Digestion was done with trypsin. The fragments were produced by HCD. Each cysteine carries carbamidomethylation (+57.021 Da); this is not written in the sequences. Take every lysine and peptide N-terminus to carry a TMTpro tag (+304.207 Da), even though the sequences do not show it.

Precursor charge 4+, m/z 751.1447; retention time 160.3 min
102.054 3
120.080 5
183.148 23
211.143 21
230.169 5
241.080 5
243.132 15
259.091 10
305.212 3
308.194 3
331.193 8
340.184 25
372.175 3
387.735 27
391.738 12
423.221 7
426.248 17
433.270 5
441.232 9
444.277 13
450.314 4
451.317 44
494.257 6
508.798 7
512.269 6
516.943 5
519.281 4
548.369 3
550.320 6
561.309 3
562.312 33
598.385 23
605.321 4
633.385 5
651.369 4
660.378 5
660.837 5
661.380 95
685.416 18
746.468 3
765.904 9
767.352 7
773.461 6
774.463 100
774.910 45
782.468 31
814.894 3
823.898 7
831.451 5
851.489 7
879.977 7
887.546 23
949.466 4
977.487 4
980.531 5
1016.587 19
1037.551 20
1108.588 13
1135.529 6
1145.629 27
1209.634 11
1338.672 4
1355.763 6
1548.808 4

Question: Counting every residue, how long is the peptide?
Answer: Its length is 22 residues.

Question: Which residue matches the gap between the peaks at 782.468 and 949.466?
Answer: A residue mass of 166.998, that of serine (S) with phosphorylation, matches the observed gap of 166.998.

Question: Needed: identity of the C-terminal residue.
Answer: Lysine, symbol K.

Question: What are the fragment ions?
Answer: 451.317 y1 +K, 598.385 y2 +F, 685.416 y3 +S, 782.468 y4 +P, 391.738 y4^2+, 949.466 y5 +S(ph), 1135.529 y7 +GE, 823.898 y12^2+, 660.837 y21^4+, 433.270 b2 +GA, 562.312 b3 +E, 661.380 b4 +V, 774.463 b5 +L, 887.546 b6 +L, 1016.587 b7 +E, 1145.629 b8 +E, 1355.763 b10 +PL, 851.489 y5-H3PO4, 426.248 y5-H3PO4^2+, 980.531 y6-H3PO4, 1037.551 y7-H3PO4, 519.281 y7-H3PO4^2+, 1108.588 y8-H3PO4, 1209.634 y9-H3PO4, 605.321 y9-H3PO4^2+, 1338.672 y10-H3PO4, 1548.808 y12-H3PO4, 774.910 y12-H3PO4^2+, 814.894 y12-H2O^2+, 831.451 y13-H3PO4^2+, 879.977 y14-H3PO4^2+, 633.385 a4, 746.468 a5, 183.148 PL-CO internal, 211.143 PL internal, 241.080 EE-H2O internal, 243.132 LE internal, 259.091 EE internal, 308.194 PLP internal, 340.184 EPL internal, 372.175 LEE internal, 441.232 PLET internal, 512.269 PLETA internal, 550.320 PLPLE internal, 651.369 PLPLET internal, 102.054 immonium E, 120.080 immonium F, 305.212 tag ion

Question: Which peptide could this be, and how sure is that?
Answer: GAEVLLEEPLPLETAGES(ph)PSFK
Confidence: 99%